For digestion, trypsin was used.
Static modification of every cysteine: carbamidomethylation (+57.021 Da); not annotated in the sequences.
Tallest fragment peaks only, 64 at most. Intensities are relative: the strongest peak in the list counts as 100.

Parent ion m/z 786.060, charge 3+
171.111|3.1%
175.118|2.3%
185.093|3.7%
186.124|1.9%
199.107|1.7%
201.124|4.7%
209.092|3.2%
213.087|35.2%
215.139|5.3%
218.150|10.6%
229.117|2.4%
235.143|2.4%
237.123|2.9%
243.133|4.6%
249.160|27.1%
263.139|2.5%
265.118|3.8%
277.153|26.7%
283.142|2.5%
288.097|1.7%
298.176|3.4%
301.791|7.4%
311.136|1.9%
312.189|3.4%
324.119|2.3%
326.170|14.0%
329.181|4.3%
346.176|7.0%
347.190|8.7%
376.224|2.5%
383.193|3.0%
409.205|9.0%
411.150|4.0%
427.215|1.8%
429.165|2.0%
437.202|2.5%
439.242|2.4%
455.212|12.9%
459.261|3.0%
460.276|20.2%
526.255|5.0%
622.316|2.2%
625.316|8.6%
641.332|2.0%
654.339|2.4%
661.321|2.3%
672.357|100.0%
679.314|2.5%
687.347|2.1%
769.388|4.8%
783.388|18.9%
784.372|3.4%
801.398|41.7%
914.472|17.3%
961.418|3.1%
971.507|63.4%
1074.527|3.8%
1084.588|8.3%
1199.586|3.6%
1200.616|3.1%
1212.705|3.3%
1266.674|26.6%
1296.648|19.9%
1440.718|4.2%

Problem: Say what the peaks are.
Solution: 218.150 = y2 +AK, 347.190 = y3 +E, 460.276 = y4 +L, 672.357 = y6 +PD, 801.398 = y7 +E, 914.472 = y8 +L, 971.507 = y9 +G, 1084.588 = y10 +L, 1296.648 = y12 +PD, 1440.718 = y14 +GS, 277.153 = b2 +LY, 376.224 = b3 +V, 201.124 = y2-NH3, 329.181 = y3-H2O, 654.339 = y6-H2O, 783.388 = y7-H2O, 784.372 = y7-NH3, 459.261 = b4-H2O, 622.316 = b5-H2O, 769.388 = b6-H2O, 249.160 = a2, 171.111 = internal LG, 185.093 = internal SP, 213.087 = internal PD, 215.139 = internal LE-CO, 229.117 = internal DL, 235.143 = internal YV-CO, 237.123 = internal TY-CO, 243.133 = internal LE, 263.139 = internal YV, 265.118 = internal TY, 283.142 = internal YF-CO, 311.136 = internal YF, 326.170 = internal PDL, 383.193 = internal PDLG, 455.212 = internal LEPD, 625.316 = internal PDLGLE

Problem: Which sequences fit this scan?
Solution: LYVTYFEGSPDLGLEPDLEAK
Assignment confidence: confident, 99%

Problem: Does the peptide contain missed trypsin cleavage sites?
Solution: Zero missed sites.

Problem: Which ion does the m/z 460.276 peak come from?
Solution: It is y4 at m/z 460.276: the last 4 residues (LEAK), charge 1+.